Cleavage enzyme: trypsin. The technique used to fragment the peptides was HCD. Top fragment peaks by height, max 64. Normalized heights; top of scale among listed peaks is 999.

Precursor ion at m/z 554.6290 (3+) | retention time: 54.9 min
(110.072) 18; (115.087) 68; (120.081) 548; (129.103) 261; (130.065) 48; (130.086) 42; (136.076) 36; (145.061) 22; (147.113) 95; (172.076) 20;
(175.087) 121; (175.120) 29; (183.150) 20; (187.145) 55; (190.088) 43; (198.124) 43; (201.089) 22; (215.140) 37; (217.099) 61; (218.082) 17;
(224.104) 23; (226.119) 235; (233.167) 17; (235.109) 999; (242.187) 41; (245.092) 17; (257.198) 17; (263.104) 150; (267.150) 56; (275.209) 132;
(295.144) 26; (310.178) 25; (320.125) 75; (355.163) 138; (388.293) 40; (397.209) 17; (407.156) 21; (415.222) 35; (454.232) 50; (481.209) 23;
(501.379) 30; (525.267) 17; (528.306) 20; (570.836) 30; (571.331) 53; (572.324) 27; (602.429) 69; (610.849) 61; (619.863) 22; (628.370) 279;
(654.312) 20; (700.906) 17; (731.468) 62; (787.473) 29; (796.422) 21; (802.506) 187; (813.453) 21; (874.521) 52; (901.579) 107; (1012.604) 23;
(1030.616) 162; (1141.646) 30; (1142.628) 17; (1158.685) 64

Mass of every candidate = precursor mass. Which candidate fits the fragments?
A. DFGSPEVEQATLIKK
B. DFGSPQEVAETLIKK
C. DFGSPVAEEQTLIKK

Select B (DFGSPQEVAETLIKK). b and y ions that find a matching peak: 10 for A, 14 for B and 10 for C.

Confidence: 99%
Peak assignments:
120.081: Imm-F
129.103: y1-H2O
130.086: y1-NH3
145.061: int. GS
147.113: y1
187.145: int. TL-CO
198.124: int. PQ-CO
201.089: int. AE
215.140: int. TL
226.119: int. PQ
235.109: a2
242.187: int. IK
245.092: b2-H2O
257.198: y2-H2O
263.104: b2
275.209: y2
320.125: b3
355.163: int. PQE
388.293: y3
407.156: b4
415.222: int. AETL
454.232: int. PQEV
501.379: y4
525.267: int. PQEVA
570.836: y10-H2O(2+)
571.331: y10-NH3(2+)
602.429: y5
619.863: y11-NH3(2+)
628.370: y11(2+)
654.312: int. PQEVAE
731.468: y6
802.506: y7
901.579: y8
1012.604: y9-H2O
1030.616: y9
1141.646: y10-NH3
1158.685: y10